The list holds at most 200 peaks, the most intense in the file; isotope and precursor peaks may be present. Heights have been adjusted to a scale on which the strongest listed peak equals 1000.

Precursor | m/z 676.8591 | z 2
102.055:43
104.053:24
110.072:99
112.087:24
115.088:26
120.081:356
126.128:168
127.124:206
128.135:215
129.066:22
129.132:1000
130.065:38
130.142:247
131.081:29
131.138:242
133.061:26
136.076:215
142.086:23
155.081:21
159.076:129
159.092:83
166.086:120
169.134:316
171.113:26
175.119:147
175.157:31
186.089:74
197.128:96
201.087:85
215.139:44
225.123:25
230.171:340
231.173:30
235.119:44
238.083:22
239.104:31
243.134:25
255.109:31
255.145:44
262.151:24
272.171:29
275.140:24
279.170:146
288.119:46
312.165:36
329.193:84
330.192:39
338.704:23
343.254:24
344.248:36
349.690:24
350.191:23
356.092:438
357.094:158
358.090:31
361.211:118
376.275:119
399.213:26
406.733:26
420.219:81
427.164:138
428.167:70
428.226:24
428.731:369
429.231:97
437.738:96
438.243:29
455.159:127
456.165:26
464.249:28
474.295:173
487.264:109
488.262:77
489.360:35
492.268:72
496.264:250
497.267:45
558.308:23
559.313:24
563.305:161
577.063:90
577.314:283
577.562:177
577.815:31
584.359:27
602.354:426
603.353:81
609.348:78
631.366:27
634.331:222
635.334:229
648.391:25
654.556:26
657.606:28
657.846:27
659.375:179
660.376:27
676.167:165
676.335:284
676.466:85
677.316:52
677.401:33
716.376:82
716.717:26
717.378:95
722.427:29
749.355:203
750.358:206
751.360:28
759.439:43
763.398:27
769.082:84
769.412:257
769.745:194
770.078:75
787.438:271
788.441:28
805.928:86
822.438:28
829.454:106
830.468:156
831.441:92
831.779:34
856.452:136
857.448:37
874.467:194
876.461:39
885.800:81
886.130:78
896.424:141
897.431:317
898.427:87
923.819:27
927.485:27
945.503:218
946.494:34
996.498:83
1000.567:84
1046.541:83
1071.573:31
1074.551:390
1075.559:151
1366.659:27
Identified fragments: y1 +F = 166.09; y2 +L = 279.17; b1 +[TMT6plex]-M = 361.21; b2 +L = 474.30; b3 +Q = 602.35; b4 +G = 659.38; b5 +Q = 787.44; b6 +S = 874.47; b7 +A = 945.50; b8 +E = 1074.55; b6-18 = 856.45; b7-18 = 927.49; a5 = 759.44; int. SAE = 288.12; imm. E = 102.06; imm. M = 104.05; imm. F = 120.08; tag ion = 230.17; tag reporter = 126.13; tag reporter = 127.12; tag reporter = 128.14; tag reporter = 129.13; tag reporter = 130.14; tag reporter = 131.14; tag ion iso1 = 231.17; b3 iso1 = 603.35; b4 iso1 = 660.38; b5 iso1 = 788.44; b8 iso1 = 1075.56
Top hit: [TMT6plex]-MLQGQSAELF, 0.99
PTMs: a TMT 6/10/11-plex tag on the N-terminus
Formula: C57[13C]4H98N13[15N]O18S
Calculated monoisotopic mass: 1351.7009 Da
Precursor error: +2.0 ppm
Intensity explained: 37%
Bond coverage: 9 of 9
Protein match: U3 small nucleolar RNA-associated protein 6 homolog (Utp6, Q8VCY6)
Location: 577-586
Organism: Mus musculus
Specificity: one end was not made by the enzyme

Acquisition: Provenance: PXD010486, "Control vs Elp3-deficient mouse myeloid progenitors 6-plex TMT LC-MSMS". Organism: Mus musculus. The sample: material: bone marrow myeloid progenitor cells (Lineage- Sca1- Kit+); genotypes mixed: control (Elp3 floxed) and Elp3-deficient (Elp3 floxed vav-iCre), 3 each. Enzyme used for proteolysis: trypsin. What were the spectra measured on? Q Exactive.